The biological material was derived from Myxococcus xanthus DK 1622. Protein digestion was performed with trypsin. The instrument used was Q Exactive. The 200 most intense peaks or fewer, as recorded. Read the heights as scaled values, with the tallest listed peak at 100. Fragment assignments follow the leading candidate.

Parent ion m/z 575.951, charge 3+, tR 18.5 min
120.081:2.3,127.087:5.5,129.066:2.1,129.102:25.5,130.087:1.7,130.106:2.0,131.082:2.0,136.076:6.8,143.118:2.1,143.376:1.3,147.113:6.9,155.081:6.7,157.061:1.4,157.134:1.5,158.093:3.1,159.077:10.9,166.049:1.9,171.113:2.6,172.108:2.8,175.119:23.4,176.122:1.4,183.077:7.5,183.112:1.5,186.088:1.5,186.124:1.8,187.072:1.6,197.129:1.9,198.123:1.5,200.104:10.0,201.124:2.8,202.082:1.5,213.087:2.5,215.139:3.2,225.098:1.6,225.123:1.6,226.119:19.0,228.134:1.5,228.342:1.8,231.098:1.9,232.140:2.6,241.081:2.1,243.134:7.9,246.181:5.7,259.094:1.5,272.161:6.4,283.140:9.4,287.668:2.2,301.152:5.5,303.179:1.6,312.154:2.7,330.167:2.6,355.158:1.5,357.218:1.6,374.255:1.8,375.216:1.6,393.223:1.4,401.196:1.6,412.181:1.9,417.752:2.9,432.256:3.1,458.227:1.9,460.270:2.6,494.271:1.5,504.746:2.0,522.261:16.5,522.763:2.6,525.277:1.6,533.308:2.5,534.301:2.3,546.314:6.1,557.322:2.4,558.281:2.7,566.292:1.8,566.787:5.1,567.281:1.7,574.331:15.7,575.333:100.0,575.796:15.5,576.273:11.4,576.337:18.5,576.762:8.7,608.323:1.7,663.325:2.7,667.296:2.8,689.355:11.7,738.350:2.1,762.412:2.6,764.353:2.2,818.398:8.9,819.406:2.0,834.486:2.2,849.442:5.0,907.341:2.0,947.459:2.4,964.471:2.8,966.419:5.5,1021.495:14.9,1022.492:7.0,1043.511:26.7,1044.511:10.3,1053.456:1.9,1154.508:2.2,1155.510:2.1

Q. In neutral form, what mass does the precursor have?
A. 1724.831 Da, the result of (m/z minus 1.00728) times 3.

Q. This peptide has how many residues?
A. The peptide has 16 residues.

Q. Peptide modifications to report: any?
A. Negative.

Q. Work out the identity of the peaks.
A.
131.082 a2
158.093 y1-NH3
159.077 b2
175.119 y1
176.122 y1 isotope
272.161 b3
283.140 internal GPQ
287.668 y5^2+
355.158 internal PQE
374.255 y3
412.181 internal EGPQ
458.227 b5
522.261 y9^2+
522.763 y9^2+ isotope
574.331 y5
663.325 y12^2+
689.355 y6
818.398 y7
819.406 y7 isotope
1043.511 y9
1044.511 y9 isotope

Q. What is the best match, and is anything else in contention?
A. TGLEGPQPQEDAEAKR
Conf.: 99%
Lower-ranked matches: none

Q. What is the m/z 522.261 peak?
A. m/z: 522.261 | Ion: y9^2+ | Description: the last 9 residues (PQEDAEAKR), charge 2+

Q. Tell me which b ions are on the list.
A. b2, b3 and b5.